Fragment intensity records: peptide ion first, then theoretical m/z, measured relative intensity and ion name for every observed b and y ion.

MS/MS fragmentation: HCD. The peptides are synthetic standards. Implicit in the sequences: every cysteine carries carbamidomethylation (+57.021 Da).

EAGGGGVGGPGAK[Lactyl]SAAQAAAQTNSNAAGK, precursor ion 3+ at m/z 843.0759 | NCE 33
147.113  12% y1, 201.087  7% b2, 204.134  39% y2, 258.108  2% b3, 275.171  30% y3, 315.130  5% b4, 346.208  21% y4, 372.151  4% b5, 429.173  17% b6, 445.720  2% y9 2+
460.251  18% y5, 516.757  2% y11 2+, 528.241  39% b7, 534.259  18% b13 2+, 547.283  24% y6, 552.276  7% y12 2+, 577.775  10% b14 2+, 585.263  11% b8, 613.294  6% b15 2+, 642.284  18% b9
648.813  12% b16 2+, 661.326  40% y7, 712.842  3% b17 2+, 748.360  20% b18 2+, 762.374  81% y8, 796.358  8% b11, 867.396  30% b12, 890.433  51% y9, 943.472  12% y20 2+, 961.470  100% y10
1032.507  95% y11, 1067.512  26% b13, 1103.544  59% y12, 1154.544  9% b14, 1225.581  12% b15, 1231.603  19% y13, 1296.618  15% b16, 1302.640  16% y14, 1373.677  5% y15, 1424.676  3% b17
1460.709  9% y16, 1495.714  3% b18, 1566.751  2% b19

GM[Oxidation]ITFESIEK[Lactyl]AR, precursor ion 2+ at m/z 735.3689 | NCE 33
175.119  15% y1, 205.064  75% b2, 246.156  8% y2, 318.148  11% b3, 419.196  11% b4, 446.272  15% y3, 526.275  1% y8 2+, 566.264  3% b5, 575.315  20% y4, 688.399  15% y5
775.431  62% y6, 904.473  64% y7, 1051.542  82% y8, 1152.589  100% y9, 1265.674  34% y10

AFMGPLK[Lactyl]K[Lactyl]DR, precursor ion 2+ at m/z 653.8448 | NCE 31
175.119  36% y1, 219.113  67% b2, 290.146  14% y2, 350.153  6% b3, 402.235  10% y5 2+, 407.175  7% b4, 409.217  3% b7 2+, 450.761  52% y6 2+, 479.272  41% y7 2+, 490.262  43% y3
504.228  1% b5, 544.792  20% y8 2+, 617.312  1% b6, 618.326  6% y9 2+, 690.378  39% y4, 803.462  13% y5, 900.515  53% y6, 957.536  100% y7, 1088.577  43% y8, 1235.645  2% y9

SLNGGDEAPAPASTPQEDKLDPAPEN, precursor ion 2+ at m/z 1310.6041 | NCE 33
201.123  9% b2, 262.103  10% y2, 315.166  6% b3, 359.156  100% y3, 372.188  8% b4, 430.193  10% y4, 527.246  29% y5, 544.236  8% b6, 744.316  10% b8, 854.905  8% y16 2+
883.452  10% y8, 912.406  8% b10, 998.479  8% y9, 1352.633  31% y12, 1453.681  6% y13, 1540.713  6% y14, 1708.802  15% y16, 1876.892  11% y18

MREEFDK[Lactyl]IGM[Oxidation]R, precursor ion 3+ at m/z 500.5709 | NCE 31
161.581  1% y2 2+, 175.119  36% y1, 190.092  2% y3 2+, 246.634  7% y4 2+, 273.621  1% b4 2+, 322.154  7% y2, 346.692  2% y5 2+, 379.176  100% y3, 404.668  2% b6 2+, 417.191  4% b3
492.260  90% y4, 504.726  6% b7 2+, 546.234  24% b4, 606.782  1% y9 2+, 684.832  1% y10 2+, 692.376  8% y5, 693.302  11% b5, 807.403  4% y6, 808.329  38% b6, 954.471  1% y7
1008.445  22% b7, 1121.530  1% b8

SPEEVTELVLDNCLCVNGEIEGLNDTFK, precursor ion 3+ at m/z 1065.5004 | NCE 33
147.113  25% y1, 185.092  21% b2, 294.181  26% y2, 314.135  26% b3, 395.229  25% y3, 443.177  64% b4, 510.256  29% y4, 542.246  67% b5, 624.299  64% y5, 643.293  15% b6
737.383  15% y6, 772.336  48% b7, 794.404  100% y7, 885.420  89% b8, 923.447  82% y8, 984.488  97% b9, 1036.531  52% y9, 1097.573  17% b10, 1165.573  20% y10, 1212.599  10% b11
1222.595  57% y11

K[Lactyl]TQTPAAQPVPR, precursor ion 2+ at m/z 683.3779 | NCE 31
175.119  5% y1, 272.172  18% y2, 302.171  27% b2, 369.716  1% y7 2+, 371.240  1% y3, 385.706  1% b7 2+, 418.243  6% y8 2+, 430.230  15% b3, 468.293  28% y4, 468.767  1% y9 2+
531.277  11% b4, 547.796  1% b10 2+, 583.320  1% y11 2+, 596.322  1% b11 2+, 596.352  6% y5, 628.330  1% b5, 667.389  7% y6, 699.367  1% b6, 738.426  5% y7, 835.478  100% y8
898.463  1% b8, 936.526  31% y9, 995.516  1% b9, 1064.585  25% y10, 1094.584  1% b10, 1165.632  11% y11, 1191.637  1% b11

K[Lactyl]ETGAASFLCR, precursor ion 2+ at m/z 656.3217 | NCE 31
175.119  88% y1, 330.166  100% b2, 341.671  35% y5 2+, 412.708  10% y7 2+, 431.214  89% b3, 432.709  1% b8 2+, 448.234  8% y3, 488.235  8% b4, 491.742  2% y9 2+, 559.272  15% b5
682.334  8% y5, 717.341  2% b7, 824.408  1% y7, 864.410  5% b8, 881.430  57% y8, 1111.520  1% y10

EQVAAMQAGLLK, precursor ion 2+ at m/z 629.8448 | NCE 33
147.113  19% y1, 258.108  5% b2, 260.197  4% y2, 357.177  1% b3, 373.281  1% y3, 428.214  1% b4, 430.302  2% y4, 501.340  1% y5, 629.398  100% y6, 760.439  3% y7
831.476  3% y8, 902.513  5% y9, 1001.581  3% y10, 1112.577  2% b11

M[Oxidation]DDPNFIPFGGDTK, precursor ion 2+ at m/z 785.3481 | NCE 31
147.113  6% y1, 248.160  5% y2, 263.070  23% b2, 361.179  1% y7 2+, 363.187  3% y3, 378.097  30% b3, 420.209  5% y4, 477.230  7% y5, 491.256  1% y9 2+, 548.277  1% y10 2+
589.192  1% b5, 596.803  2% y11 2+, 624.299  4% y6, 654.317  2% y12 2+, 721.352  100% y7, 736.261  7% b6, 834.436  14% y8, 849.345  7% b7, 981.504  9% y9, 1093.466  1% b9
1095.547  3% y10, 1192.600  19% y11, 1307.627  1% y12, 1322.536  1% b12